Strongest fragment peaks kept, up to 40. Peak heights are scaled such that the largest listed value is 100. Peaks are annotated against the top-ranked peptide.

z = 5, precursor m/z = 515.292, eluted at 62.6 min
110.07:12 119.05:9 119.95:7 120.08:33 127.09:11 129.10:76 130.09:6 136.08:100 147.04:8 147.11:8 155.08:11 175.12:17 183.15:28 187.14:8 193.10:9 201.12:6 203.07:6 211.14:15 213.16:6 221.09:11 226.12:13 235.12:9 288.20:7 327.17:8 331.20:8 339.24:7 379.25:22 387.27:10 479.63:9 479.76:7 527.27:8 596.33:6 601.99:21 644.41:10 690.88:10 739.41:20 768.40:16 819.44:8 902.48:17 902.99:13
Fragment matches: {"175.12": "y1 +R", "288.20": "y2 +L", "387.27": "y3 +V", "644.41": "y5 +KE", "379.25": "y6^2 +L", "690.88": "y11^2", "739.41": "y12^2 +P", "902.48": "y15^2 +PQT", "601.99": "y15^3", "221.09": "b2 +YG", "193.10": "a2", "127.09": "internal GP-CO", "155.08": "internal GP", "183.15": "internal PL-CO", "211.14": "internal PL", "213.16": "internal VL", "226.12": "internal PQ", "235.12": "internal PH", "327.17": "internal PQT", "339.24": "internal PLK", "110.07": "Imm-H", "136.08": "Imm-Y"}
Interpretation: YGPLKPLPQTPHLEEDLKEVLR, high
Elemental formula: C118H190N30O34
Theoretical neutral mass: 2571.4061 Da
Bonds covered: 9 of 21
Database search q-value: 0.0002
Source protein: Myb-related protein B (MYBL2, P10244)
Taxon: Homo sapiens
Precursor neutral mass: 2571.424 Da

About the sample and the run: The sample was taken from Homo sapiens. Proteins were digested with trypsin. Instrument: Q Exactive, HCD.